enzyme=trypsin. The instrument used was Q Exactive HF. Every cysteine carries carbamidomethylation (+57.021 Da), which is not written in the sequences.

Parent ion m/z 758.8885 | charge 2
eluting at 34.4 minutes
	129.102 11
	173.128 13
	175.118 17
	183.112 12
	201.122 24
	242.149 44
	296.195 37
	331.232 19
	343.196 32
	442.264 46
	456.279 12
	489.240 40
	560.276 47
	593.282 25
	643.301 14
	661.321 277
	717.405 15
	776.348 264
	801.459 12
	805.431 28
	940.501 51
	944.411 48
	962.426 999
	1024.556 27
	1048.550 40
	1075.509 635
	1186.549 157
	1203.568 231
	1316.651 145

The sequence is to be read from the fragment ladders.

With a charge of 2+, the precursor at m/z 758.8885 amounts to 1515.762 Da as a neutral molecule.

y-ion series, C-terminus onward, starting at 19.018 (water plus a proton):
y1 175.118: +156.100 = R
y? 489.240: +314.122 = a gap (could be Q + W, in either order)
y? 560.276: +71.036 = A
y? 661.321: +101.045 = T
y? 776.348: +115.027 = D
y? 962.426: +186.078 = W
y? 1075.509: +113.083 = L/I
y? 1203.568: +128.059 = Q
y? 1316.651: +113.083 = L/I
Last y -> MH+ (whole peptide): 200.12 = a gap (could be L/I + S, or T + V, in either order)

b ladder (N-terminus first), start = proton (1.007):
b2 201.122: +200.115 = a gap (could be L/I + S, or T + V, in either order)
b4 442.264: +241.142 = a gap (could be L/I + Q, in either order)

Result: [200.115]LQLWDTA[314.122]R, incomplete where a mass is shown. I and L are not distinguished.

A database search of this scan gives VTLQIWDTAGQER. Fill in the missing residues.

- VT: calculated 200.116, observed 200.115
- GQE: calculated 314.123, observed 314.122
Peptide mass: 1515.768 Da (calculated).

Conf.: secure
Peak labels: y8 at 962.426, y9 at 1075.509, y6 at 661.321, y7 at 776.348, y10 at 1203.568, y10-17 at 1186.549, y11 at 1316.651, y8-18 at 944.411, y5 at 560.276, b4 at 442.264, int(LQ) at 242.149, y4 at 489.240, b3-18 at 296.195, int(TLQ) at 343.196, y10-18^2+ at 593.282, b2 at 201.122, y1 at 175.118, a2 at 173.128, int(TLQI) at 456.279, b2-18 at 183.112